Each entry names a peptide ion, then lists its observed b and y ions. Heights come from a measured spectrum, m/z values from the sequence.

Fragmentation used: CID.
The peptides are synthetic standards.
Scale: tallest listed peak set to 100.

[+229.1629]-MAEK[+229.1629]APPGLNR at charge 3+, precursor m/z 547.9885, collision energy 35
175.119 10 y1
230.137 15 y4++
289.162 1 y2
327.190 2 y6++
361.211 9 b1
362.709 2 y7++
402.246 1 y3
432.248 6 b2
459.267 3 y4
459.778 36 b4++
495.296 100 b5++
541.338 12 y8++
543.823 2 b6++
556.320 7 y5
561.290 15 b3
605.859 3 y9++
620.860 35 b8++
641.377 16 y10++
653.373 35 y6
677.402 17 b9++
724.410 8 y7
734.423 41 b10++
918.548 1 b4
989.585 6 b5

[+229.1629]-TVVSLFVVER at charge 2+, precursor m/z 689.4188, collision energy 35
304.162 8 y2
325.187 2 y5++
331.218 50 b1
403.230 12 y3
430.286 65 b2
474.779 5 y8++
502.298 15 y4
524.313 5 y9++
529.355 59 b3
616.387 62 b4
649.367 74 y5
729.471 79 b5
762.451 44 y6
849.483 89 y7
876.539 100 b6
948.551 98 y8
975.608 88 b7
1047.620 82 y9
1074.676 42 b8
1203.719 79 b9

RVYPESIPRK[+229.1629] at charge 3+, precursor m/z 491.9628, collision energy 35
258.650 2 b4++
315.218 6 y3++
366.687 1 b6++
371.760 3 y4++
376.276 13 y1
415.276 100 y5++
419.240 5 b3
423.229 2 b7++
471.756 14 b8++
479.798 6 y6++
516.293 2 b4
528.324 15 y7++
549.806 8 b9++
609.856 28 y8++
629.430 4 y3
645.336 42 b5
659.390 59 y9++
732.367 10 b6
829.546 1 y5
845.452 5 b7
1055.641 2 y7

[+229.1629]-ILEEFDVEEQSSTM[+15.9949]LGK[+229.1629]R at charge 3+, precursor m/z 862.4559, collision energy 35
343.254 25 b1
585.381 25 b3
714.424 50 b4
805.424 25 y12++
976.519 100 b6
1075.587 25 b7
1122.057 50 y17++
1204.630 25 b8
1206.124 50 b17++

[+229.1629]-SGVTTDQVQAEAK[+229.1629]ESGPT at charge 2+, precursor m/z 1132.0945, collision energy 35
317.202 1 b1
374.224 4 b2
473.292 18 b3
490.214 1 y5
559.798 3 y9++
574.340 9 b4
675.387 7 b5
737.391 2 y12++
790.414 100 b6
845.428 11 y14++
847.472 21 y6
887.491 50 b13++
895.952 2 y15++
918.509 91 y7
945.486 6 y16++
952.012 84 b14++
973.997 12 y17++
995.528 61 b15++
1017.541 98 b8
1024.039 40 b16++
1047.552 19 y8
1072.565 31 b17++
1145.600 14 b9
1216.637 17 b10
1246.648 25 y10
1345.716 30 y11
1416.717 12 b12
1473.775 37 y12
1588.802 6 y13
1689.849 7 y14
1773.975 2 b13
1790.897 9 y15
1889.965 2 y16
1903.017 1 b14
1946.987 2 y17

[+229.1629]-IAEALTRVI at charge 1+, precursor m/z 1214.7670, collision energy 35
343.254 7 b1
414.291 23 b2
488.319 10 y4
543.334 80 b3
601.403 10 y5
614.371 60 b4
672.440 100 y6
727.455 80 b5
801.483 27 y7
828.503 43 b6
872.520 3 y8
984.604 83 b7
1083.672 37 b8